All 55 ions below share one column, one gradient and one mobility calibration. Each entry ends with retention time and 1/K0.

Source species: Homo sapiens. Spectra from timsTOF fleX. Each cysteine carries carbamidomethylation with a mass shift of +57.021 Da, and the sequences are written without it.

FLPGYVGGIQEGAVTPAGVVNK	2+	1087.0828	47.0	1.212
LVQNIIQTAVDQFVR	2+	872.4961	80.0	1.081
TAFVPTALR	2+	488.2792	29.5	0.800
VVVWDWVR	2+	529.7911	56.8	0.828
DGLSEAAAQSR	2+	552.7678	6.7	0.835
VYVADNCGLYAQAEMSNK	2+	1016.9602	30.1	1.126
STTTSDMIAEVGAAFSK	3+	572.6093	65.1	0.837
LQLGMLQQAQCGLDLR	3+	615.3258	55.9	0.848
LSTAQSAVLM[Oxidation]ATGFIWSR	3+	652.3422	77.7	0.894
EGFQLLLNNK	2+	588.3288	44.8	0.892
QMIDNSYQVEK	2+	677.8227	14.0	0.942
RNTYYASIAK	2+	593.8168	7.8	0.902
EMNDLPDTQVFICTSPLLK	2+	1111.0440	65.4	1.205
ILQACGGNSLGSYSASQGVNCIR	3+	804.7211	32.0	1.037
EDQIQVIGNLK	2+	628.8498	32.6	0.909
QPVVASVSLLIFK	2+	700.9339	72.8	0.964
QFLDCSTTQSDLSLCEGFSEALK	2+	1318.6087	61.1	1.349
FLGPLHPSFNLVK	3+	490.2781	47.2	0.817
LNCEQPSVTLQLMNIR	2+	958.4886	53.8	1.113
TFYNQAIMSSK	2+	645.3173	26.4	0.932
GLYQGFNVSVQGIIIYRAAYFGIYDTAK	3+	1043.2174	79.6	1.050
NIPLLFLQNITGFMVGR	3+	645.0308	81.1	0.883
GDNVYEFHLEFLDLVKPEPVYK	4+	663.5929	71.5	0.893
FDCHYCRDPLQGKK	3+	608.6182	7.9	0.816
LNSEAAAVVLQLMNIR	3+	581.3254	80.0	0.884
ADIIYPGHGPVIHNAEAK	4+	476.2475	17.8	0.814
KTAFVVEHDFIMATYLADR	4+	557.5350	57.0	0.817
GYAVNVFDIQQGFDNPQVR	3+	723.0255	59.9	0.835
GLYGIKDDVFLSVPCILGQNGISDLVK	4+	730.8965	79.4	0.957
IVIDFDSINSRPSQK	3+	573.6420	35.5	0.825
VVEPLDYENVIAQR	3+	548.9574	45.3	0.798
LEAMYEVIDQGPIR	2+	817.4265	50.7	1.020
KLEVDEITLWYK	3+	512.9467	52.3	0.818
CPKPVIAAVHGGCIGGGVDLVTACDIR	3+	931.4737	39.7	1.073
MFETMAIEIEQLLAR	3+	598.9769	80.7	0.855
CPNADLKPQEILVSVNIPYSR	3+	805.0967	52.3	0.938
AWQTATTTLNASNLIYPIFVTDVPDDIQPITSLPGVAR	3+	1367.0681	80.1	1.195
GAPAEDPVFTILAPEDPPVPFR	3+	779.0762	77.7	0.878
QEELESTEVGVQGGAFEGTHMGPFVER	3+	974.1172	44.9	1.128
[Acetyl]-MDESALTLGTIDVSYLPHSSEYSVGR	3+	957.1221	72.9	1.077
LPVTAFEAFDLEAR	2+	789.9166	66.1	1.016
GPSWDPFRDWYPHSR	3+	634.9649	52.8	0.835
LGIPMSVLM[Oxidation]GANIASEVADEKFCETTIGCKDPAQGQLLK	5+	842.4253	75.9	1.003
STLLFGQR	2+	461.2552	28.2	0.792
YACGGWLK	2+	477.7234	25.6	0.785
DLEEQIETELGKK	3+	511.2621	50.2	0.758
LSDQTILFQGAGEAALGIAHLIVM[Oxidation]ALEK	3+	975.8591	82.2	1.198
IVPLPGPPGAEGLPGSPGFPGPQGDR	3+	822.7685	51.8	0.963
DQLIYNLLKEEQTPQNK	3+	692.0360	51.1	0.881
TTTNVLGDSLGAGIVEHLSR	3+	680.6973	55.3	0.949
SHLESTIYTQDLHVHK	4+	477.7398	16.2	0.729
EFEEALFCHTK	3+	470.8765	31.0	0.762
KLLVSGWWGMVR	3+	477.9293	58.6	0.769
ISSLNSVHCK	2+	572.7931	5.5	0.891
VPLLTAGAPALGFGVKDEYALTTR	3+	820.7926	59.4	1.064